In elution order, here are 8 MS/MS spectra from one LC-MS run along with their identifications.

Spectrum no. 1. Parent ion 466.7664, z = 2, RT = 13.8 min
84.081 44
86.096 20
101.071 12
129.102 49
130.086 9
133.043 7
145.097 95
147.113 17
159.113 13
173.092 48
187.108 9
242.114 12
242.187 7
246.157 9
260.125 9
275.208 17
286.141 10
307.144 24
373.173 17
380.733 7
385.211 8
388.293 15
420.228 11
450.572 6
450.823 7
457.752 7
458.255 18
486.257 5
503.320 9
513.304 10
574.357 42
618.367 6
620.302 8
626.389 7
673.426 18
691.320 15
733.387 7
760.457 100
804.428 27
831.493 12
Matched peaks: 129.102 [y1-H2O] | 84.081 [K-NH3 immonium] | 804.428 [y7] | 307.144 [y2] | 86.096 [L/I immonium] | 458.255 [prec-NH3^2] | 147.113 [y1] | 420.228 [y3] | 286.141 [internal GEV] | 513.304 [b5] | 130.086 [y1-NH3] | 385.211 [internal GEVV] | 626.389 [b6] | 133.043 [C(cam) immonium] | 618.367 [y5]
Candidate: KGEVVIC[Carbamidomethyl]K
Probability: 0.99
Matched intensity: 35%; Residues the ladder does not order: G2-E3
Looks chimeric with: TASVADIKK, charge 2, m/z 466.77; its peaks: 173.092 [b2] | 260.125 [b3] | 275.208 [y2] | 388.293 [y3] | 503.320 [y4] | 574.357 [y5] | 673.426 [y6] | 760.457 [y7] | 831.493 [y8]

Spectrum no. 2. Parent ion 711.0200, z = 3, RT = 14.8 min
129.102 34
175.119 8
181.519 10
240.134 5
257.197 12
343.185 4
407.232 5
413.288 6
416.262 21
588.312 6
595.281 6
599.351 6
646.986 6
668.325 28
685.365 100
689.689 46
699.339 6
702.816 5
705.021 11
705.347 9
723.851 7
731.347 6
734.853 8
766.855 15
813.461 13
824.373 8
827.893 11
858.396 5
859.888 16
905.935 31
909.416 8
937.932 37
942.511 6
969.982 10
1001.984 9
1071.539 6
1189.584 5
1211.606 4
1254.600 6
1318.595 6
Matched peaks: 685.365 [y6] | 689.689 [prec-CH4SO^3] | 937.932 [y18^2] | 129.102 [b2^2] | 905.935 [b18-H2O^2] | 668.325 [y19^3] | 416.262 [y3] | 859.888 [y16^2] | 766.855 [y14^2] | 813.461 [y7] | 257.197 [b2] | 827.893 [y16-CH4SO^2] | 705.021 [prec-H2O^3] | 969.982 [y19-CH4SO^2] | 705.347 [prec-NH3^3] | 1001.984 [y19^2] | 824.373 [y15^2] | 734.853 [y14-CH4SO^2] | 175.119 [y1] | 909.416 [y17^2] | 723.851 [b14^2] | 699.339 [y13-CH4SO^2] | 731.347 [y13^2] | 413.288 [b4] | 1254.600 [b13-CH4SO] | 1318.595 [b13] | 595.281 [b12^2] | 942.511 [y8] | 588.312 [y5] | 1071.539 [y9] | 599.351 [b6] | 858.396 [b17^2] | 407.232 [y7^2] | 702.816 [y12^2] | 1211.606 [y11-CH4SO] | 343.185 [y6^2]
Candidate: KKGVADAGEGM[Oxidation]EEKPGDIQR
Probability: 0.99
Matched intensity: 95%; Residues the ladder does not order: E9-M11, G16-D17, I18-Q19

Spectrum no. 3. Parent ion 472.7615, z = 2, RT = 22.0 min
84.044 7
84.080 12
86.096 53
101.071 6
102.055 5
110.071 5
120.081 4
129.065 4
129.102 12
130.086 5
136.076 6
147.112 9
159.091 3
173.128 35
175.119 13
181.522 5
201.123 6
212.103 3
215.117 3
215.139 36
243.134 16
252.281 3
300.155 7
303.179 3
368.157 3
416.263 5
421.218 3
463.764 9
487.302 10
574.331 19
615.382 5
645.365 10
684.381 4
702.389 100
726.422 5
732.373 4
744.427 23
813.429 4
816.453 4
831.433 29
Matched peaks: 702.389 [y7] | 86.096 [L/I immonium] | 215.139 [a2] | 831.433 [y8] | 574.331 [y5] | 243.134 [b2] | 175.119 [y1] | 645.365 [y6] | 487.302 [y4] | 463.764 [prec-H2O^2] | 84.044 [E-H2O immonium] | 300.155 [b3] | 101.071 [Q immonium] | 416.263 [y3] | 102.055 [E immonium] | 813.429 [y8-H2O] | 129.065 [internal GA] | 684.381 [y7-H2O] | 303.179 [y2]
Candidate: LEGASALQR
Probability: 0.99
Matched intensity: 68%; Residues the ladder does not order: none

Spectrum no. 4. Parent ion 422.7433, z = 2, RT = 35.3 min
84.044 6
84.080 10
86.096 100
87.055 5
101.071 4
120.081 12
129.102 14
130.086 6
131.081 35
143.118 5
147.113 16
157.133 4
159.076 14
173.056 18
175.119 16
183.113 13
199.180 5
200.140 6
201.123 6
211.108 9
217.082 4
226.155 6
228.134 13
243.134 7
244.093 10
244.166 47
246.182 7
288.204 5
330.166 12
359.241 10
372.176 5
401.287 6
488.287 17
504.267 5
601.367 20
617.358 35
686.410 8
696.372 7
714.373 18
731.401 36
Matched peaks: 86.096 [L/I immonium] | 731.401 [y6] | 617.358 [y5] | 714.373 [y6-NH3] | 147.113 [y1] | 129.102 [y1-H2O] | 228.134 [b2] | 84.080 [K-NH3 immonium] | 211.108 [b2-NH3] | 246.182 [y2] | 243.134 [internal LE] | 84.044 [E-H2O immonium] | 200.140 [a2] | 130.086 [y1-NH3] | 504.267 [y4] | 372.176 [internal LEE] | 87.055 [N immonium]
Candidate: LNLEEVK
Probability: 0.90
Matched intensity: 51%; Residues the ladder does not order: none

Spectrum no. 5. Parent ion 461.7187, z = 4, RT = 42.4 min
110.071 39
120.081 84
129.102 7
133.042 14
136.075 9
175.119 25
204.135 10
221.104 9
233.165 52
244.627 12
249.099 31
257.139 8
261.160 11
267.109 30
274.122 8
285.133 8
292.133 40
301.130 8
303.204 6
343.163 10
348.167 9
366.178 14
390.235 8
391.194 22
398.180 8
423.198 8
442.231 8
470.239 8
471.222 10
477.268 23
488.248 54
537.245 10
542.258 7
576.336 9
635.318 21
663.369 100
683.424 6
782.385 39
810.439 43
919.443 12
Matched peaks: 120.081 [F immonium] | 488.248 [y4] | 782.385 [y6] | 110.071 [H immonium] | 249.099 [b2-H2O] | 267.109 [b2] | 175.119 [y1] | 391.194 [y3] | 635.318 [y5] | 366.178 [b3] | 244.627 [y4^2] | 919.443 [y7] | 537.245 [b5] | 471.222 [y4-NH3] | 136.075 [Y immonium] | 348.167 [b3-H2O] | 423.198 [b4] | 257.139 [internal HF-CO] | 470.239 [y4-H2O] | 301.130 [internal YH] | 285.133 [internal HF]
Candidate: EHVGNQPYHFFPSER
Probability: 0.99
Matched intensity: 55%; Residues the ladder does not order: E1-H2, Q6-Y8, S13-E14
Looks chimeric with: IFSVSSVGK, charge 2, m/z 462.26; its peaks: 204.135 [y2] | 261.160 [b2] | 303.204 [y3] | 390.235 [y4] | 477.268 [y5] | 576.336 [y6] | 663.369 [y7] | 810.439 [y8]

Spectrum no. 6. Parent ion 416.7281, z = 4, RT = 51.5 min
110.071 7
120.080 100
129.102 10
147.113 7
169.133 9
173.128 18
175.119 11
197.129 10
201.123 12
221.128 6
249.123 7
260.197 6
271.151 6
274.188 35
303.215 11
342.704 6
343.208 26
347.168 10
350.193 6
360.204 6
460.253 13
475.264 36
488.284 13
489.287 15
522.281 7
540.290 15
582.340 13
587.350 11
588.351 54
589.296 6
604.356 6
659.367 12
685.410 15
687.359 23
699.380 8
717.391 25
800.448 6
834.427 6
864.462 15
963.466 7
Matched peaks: 120.080 [F immonium] | 588.351 [y5] | 475.264 [y4] | 717.391 [y6] | 864.462 [y7] | 303.215 [y2] | 129.102 [y1-H2O] | 699.380 [y6-H2O] | 249.123 [internal TF] | 147.113 [y1] | 271.151 [internal NR] | 800.448 [b7] | 350.193 [y6-H2O^2] | 221.128 [internal TF-CO]
Candidate: LNRPATFFELGDRK
Probability: 0.90
Matched intensity: 48%; Residues the ladder does not order: L1-F7, G11-D12

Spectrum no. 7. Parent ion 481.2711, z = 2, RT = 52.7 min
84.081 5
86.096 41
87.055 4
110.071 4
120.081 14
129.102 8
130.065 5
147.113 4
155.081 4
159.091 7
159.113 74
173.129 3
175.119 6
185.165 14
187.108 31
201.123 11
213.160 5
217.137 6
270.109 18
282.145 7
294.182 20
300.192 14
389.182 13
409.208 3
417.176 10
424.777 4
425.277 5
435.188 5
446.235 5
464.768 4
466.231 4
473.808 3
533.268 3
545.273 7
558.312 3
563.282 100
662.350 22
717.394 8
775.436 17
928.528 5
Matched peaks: 563.282 [y5] | 159.113 [a2] | 86.096 [L/I immonium] | 187.108 [b2] | 662.350 [y6] | 294.182 [y2] | 270.109 [internal PGD] | 775.436 [y7] | 120.081 [F immonium] | 185.165 [internal VI-CO] | 300.192 [b3] | 417.176 [internal PGDF] | 129.102 [y1-H2O] | 282.145 [y5^2] | 545.273 [y5-H2O] | 213.160 [internal VI] | 84.081 [K-NH3 immonium] | 147.113 [y1] | 466.231 [y4] | 155.081 [internal PG] | 409.208 [y3]
Candidate: SVIVPGDFK
Probability: 0.99
Matched intensity: 80%; Residues the ladder does not order: S1-V2

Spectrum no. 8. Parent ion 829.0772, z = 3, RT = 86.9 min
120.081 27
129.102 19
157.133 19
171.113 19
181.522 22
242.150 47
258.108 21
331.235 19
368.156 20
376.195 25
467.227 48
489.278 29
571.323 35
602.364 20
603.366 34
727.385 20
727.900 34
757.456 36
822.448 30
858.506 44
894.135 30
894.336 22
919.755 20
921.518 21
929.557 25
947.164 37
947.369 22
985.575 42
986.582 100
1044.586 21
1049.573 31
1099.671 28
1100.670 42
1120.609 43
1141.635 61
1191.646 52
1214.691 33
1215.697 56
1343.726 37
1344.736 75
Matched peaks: 1141.635 [y10] | 242.150 [b3] | 858.506 [y8] | 757.456 [y7] | 571.323 [y10^2] | 1044.586 [y9] | 727.385 [b7] | 129.102 [y1-H2O] | 171.113 [b2] | 331.235 [y3]
Candidate: VAAVWEAC[Carbamidomethyl]TGPDSPWTGQQIIAK
Probability: 0.90
Matched intensity: 24%; Residues the ladder does not order: V1-A2, V4-A7, C8-S13, G17-I20, I21-K23
Looks chimeric with: ALQEDLGVQVLLNSR, charge 2, m/z 827.96; its peaks: 376.195 [y3] | 489.278 [y4] | 602.364 [y5] | 985.575 [y9]

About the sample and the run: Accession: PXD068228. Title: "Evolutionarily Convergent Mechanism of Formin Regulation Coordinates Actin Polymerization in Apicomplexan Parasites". organism=Toxoplasma gondii ME49. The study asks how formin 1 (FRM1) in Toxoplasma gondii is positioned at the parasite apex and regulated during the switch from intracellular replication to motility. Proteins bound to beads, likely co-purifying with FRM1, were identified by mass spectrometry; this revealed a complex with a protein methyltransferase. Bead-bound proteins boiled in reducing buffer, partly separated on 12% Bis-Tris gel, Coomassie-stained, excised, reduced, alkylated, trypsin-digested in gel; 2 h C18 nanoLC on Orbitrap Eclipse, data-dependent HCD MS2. Conditions of this sample: strain: ME49; extract: in-gel tryptic digest. The peptides result from digestion with trypsin. The data come from Orbitrap Eclipse.